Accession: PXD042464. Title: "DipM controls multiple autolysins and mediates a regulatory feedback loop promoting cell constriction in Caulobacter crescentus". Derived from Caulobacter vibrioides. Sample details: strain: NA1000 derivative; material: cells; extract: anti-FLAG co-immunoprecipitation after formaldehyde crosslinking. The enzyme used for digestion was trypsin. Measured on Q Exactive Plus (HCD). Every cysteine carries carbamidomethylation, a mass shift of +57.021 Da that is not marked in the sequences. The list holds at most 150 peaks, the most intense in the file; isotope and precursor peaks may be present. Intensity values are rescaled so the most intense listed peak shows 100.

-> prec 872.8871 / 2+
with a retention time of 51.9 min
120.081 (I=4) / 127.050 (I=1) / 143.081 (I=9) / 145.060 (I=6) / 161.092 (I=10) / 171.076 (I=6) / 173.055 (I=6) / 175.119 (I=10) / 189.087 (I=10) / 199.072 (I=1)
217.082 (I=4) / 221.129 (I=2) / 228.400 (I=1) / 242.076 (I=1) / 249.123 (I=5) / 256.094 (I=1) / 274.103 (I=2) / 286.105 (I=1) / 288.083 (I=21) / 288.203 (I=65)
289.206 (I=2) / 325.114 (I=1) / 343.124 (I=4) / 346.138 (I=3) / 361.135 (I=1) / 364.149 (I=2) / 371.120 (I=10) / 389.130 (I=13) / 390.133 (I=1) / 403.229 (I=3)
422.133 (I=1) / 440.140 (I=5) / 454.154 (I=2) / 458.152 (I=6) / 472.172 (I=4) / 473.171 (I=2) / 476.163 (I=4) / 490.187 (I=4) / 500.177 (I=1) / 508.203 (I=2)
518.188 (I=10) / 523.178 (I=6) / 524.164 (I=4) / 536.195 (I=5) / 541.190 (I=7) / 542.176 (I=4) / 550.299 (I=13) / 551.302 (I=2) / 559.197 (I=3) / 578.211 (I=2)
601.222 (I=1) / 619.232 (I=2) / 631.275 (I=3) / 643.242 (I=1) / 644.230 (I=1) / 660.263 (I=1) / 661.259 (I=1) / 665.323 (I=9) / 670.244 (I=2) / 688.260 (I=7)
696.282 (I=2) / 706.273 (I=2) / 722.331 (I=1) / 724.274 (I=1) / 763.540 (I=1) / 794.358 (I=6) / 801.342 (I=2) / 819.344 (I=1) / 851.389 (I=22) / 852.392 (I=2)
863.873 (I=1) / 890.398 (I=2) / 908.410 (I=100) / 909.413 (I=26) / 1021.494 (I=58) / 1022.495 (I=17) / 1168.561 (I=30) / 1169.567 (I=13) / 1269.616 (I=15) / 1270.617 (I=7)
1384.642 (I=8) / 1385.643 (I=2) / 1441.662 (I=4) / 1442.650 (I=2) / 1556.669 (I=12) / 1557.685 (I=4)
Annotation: y1 175.119, y2 288.203, y3 403.229, y4 550.299, y5 665.323, y6 794.358, y7 851.389, y8 908.410, y9 1021.494, y10 1168.561, y11 1269.616, y12 1384.642, y13 1441.662, y14 1556.669, b2 189.087, b4 361.135, b5 476.163, b7 724.274, y8-H2O 890.398, b2-H2O 171.076, b3-H2O 286.105, b4-H2O 343.124, b5-H2O 458.152, b6-H2O 559.197, b7-H2O 706.273, b8-H2O 819.344, a2 161.092, a7 696.282, prec-H2O++ 863.873, N[+0.9840]G-CO internal 145.060, N[+0.9840]G internal 173.055, TN[+0.9840]-H2O internal 199.072, TN[+0.9840] internal 217.082, TF-CO internal 221.129, TF internal 249.123, TN[+0.9840]G-H2O internal 256.094, TN[+0.9840]G internal 274.103, N[+0.9840]GD internal 288.083, DTF-H2O internal 346.138, DTF internal 364.149, TN[+0.9840]GD internal 389.130, Imm-F 120.081, y2 13C 289.206, TN[+0.9840]GD internal 13C 390.133, y4 13C 551.302, y7 13C 852.392, y8 13C 909.413, y9 13C 1022.495, y10 13C 1169.567, y11 13C 1270.617, y12 13C 1385.643, y14 13C 1557.685
Candidates:
1. STN[+0.9840]GDTFLGGEDFDLR [confident, 99%]
PTMs: deamidation on N3; Formula: C74H109N19O30; Theoretical neutral mass: 1743.7588 Da; Error: +0.5 ppm; Backbone bonds with an ion: 14 of 15; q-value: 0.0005; Source protein: Chaperone protein DnaK (dnaK, P20442); Residues: 215-230; Organism: Caulobacter vibrioides; Precursor neutral mass: 1743.760 Da